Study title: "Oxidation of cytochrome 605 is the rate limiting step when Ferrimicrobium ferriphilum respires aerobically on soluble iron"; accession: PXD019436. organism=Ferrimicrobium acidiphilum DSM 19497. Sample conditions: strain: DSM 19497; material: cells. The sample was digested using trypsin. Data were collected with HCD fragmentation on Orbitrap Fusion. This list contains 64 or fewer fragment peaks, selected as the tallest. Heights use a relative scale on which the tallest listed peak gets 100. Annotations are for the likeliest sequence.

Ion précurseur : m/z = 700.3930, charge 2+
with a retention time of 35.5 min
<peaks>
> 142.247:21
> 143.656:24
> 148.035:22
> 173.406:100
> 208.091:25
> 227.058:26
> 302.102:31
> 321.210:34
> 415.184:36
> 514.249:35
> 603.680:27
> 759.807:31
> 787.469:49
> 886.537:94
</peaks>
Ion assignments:
y9 787.469
y10 +V 886.537
b3 +DAD 302.102
b4 +L 415.184
b5 +V 514.249
Peptide call: DADLVVGAALVTGAK (0.90)
Modified residues: none
Molecular formula: C61H106N16O21
Theoretical neutral mass: 1398.7718 Da
Precursor error: -0.3 ppm
Intensity explained: 44%
From protein: Alanine dehydrogenase 1 (ald, A0A0D8FYF4)
Organism: Ferrimicrobium acidiphilum
Precursor neutral mass: 1398.771 Da
Residues the ladder does not order: D1-D3, G7-K15